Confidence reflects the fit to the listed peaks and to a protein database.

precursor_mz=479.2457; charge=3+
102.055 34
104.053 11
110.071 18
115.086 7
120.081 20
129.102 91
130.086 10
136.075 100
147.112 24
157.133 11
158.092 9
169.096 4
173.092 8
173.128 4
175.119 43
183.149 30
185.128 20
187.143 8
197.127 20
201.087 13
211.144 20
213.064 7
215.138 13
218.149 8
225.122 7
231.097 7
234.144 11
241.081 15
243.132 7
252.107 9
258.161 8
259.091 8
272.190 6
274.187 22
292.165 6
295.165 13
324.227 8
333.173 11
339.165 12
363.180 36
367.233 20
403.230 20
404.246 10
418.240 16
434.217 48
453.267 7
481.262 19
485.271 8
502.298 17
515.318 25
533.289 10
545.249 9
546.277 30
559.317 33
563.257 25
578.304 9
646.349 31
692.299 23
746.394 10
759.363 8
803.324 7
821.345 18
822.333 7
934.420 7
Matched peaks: 175.119: y(1), 363.180: y(3), 434.217: y(4), 563.257: y(5), 692.299: y(6), 821.345: y(7), 934.420: y(8), 292.165: b(2), 502.298: b(4), 158.092: y(1)-NH3, 545.249: y(5)-H2O, 803.324: y(7)-H2O, 485.271: b(4)-NH3, 324.227: internal PII, 453.267: internal PIIE, 102.055: immonium E, 104.053: immonium M, 136.075: immonium Y
Possible identities:
#1 YKPIIEEEAGMR (secure)
Modified residues: none
Calculated mass: 1434.7177 Da
Precursor mass error: -1.7 ppm
Matched intensity: 37%
Bond coverage: 8 of 11
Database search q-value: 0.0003
Protein: COPII coat assembly protein SEC16 (SEC16, P48415)
Species: Saccharomyces cerevisiae
Neutral mass: 1434.715 Da
Stretches of unproven order: Y1-K2, P3-I4, G10-M11

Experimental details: Species: Saccharomyces cerevisiae. Recorded for this sample: material: whole cell lysate, affinity pulldown eluate; medium: YPD; time: mid-exponential phase. Proteolysis was carried out with trypsin. Spectra were acquired on Q Exactive.